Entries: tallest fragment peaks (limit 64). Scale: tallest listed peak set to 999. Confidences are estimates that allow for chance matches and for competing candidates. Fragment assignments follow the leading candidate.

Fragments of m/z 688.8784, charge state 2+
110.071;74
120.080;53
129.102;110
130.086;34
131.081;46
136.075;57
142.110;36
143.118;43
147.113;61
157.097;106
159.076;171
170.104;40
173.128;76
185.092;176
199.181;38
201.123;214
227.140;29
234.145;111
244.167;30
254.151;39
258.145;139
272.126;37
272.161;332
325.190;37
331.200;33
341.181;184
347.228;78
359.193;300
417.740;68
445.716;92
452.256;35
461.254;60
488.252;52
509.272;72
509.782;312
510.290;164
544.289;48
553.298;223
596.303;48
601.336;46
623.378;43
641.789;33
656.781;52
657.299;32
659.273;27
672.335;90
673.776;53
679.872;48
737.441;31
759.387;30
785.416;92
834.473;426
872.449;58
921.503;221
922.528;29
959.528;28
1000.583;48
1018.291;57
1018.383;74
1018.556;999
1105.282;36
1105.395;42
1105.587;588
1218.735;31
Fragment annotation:
y1 +K	147.113
y2 +S	234.145
y3 +L	347.228
y4 +Y	510.290
y5 +L	623.378
y7 +PN	834.473
y7++	417.740
y8 +S	921.503
y8++	461.254
y9 +P	1018.556
y9++	509.782
y10 +S	1105.587
y10++	553.298
b2 +TG	159.076
b3 +I	272.161
b4 +S	359.193
y1-H2O	129.102
y1-NH3	130.086
y10-H2O++	544.289
b3-H2O	254.151
b4-H2O	341.181
a2	131.081
a3	244.167
a4	331.200
precursor-H2O++	679.872
internal SP-CO	157.097
internal IS-CO	173.128
internal SP	185.092
internal IS	201.123
internal GIS	258.145
internal SPS	272.126
internal PNL	325.190
internal PNLY	488.252
internal PSPNL	509.272
internal PNLYL	601.336
internal PSPNLY	672.335
imm Y	136.075
Suggested sequence: TGISPSPNLYLSK
Assignment confidence: 99%
Not ruled out: none
Formula: C62H101N15O20 | Calculated mass: 1375.7347 Da | Precursor mass error: +5.5 ppm | Cleavages seen: 10 of 12 | From protein: Serpin B12 (SERPINB12, Q96P63) | Residues the ladder does not order: T1-G2, P7-N8

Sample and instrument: Organism: Homo sapiens. Dissociation method: HCD.